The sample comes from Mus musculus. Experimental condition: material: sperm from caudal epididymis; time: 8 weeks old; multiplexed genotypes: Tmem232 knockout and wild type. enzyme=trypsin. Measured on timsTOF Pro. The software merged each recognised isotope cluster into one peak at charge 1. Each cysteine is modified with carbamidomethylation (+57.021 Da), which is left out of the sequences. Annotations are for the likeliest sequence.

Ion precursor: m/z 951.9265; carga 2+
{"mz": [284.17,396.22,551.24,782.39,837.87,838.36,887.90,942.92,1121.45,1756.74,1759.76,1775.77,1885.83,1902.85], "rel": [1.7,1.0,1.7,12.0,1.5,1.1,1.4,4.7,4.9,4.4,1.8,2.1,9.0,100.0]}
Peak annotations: y2 284.17, y6 782.39, y14^2 837.87, b10 1121.45, b15 1756.74, precursor-H2O^2 942.92, precursor 1902.85
Peptide candidates:
- EVNVSPCPTDPCQLHK + a sodium ion in place of a proton (+21.982 Da) (site open) (low)
Neutral mass: 1901.838 Da